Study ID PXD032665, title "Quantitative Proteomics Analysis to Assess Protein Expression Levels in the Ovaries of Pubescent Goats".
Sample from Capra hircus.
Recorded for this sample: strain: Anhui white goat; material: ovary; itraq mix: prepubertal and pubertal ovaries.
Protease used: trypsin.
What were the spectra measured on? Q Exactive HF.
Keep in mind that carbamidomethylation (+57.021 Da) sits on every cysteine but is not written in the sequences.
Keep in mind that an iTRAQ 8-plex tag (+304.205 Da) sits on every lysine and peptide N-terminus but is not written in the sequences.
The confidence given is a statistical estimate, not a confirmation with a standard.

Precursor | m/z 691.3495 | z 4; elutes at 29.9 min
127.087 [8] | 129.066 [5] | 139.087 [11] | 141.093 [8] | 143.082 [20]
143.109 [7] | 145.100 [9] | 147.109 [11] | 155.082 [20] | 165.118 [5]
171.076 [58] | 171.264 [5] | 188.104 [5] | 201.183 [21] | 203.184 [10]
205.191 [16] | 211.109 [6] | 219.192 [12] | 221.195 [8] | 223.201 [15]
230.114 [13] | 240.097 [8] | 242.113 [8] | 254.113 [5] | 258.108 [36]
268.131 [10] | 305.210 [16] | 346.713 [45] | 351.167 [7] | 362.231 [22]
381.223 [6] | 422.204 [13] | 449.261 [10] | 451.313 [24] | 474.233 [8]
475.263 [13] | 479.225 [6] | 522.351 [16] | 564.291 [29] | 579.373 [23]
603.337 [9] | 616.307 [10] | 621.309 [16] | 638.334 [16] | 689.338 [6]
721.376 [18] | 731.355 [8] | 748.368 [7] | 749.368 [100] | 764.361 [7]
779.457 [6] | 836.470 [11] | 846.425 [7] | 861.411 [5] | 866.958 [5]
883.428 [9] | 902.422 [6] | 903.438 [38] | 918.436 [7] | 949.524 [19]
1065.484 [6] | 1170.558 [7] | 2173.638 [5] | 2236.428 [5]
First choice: GSDGQPGPP(+15.99)GPP(+15.99)GTAGFP(+15.99)GSP(+15.99)GAK
Match confidence: moderate
Other possibilities: none
Ion assignments:
ion	m/z
int(AG)	129.07
int(P(+15.99)G)	171.08
int(GTA)	230.11
int(P(+15.99)GS-H2O)	240.10
int(P(+15.99)GA)	242.11
int(P(+15.99)GS)	258.11
whole tag	305.21
y4^2	346.71
b1	362.23
y5-H2O^2	381.22
b2	449.26
y1	451.31
y7^2	475.26
y2	522.35
b3	564.29
y3	579.37
b4	621.31
a5	721.38
b5-H2O	731.36
b5	749.37
y5	779.46
y6	836.47
b6	846.43
b7	903.44
y7	949.52
b10	1170.56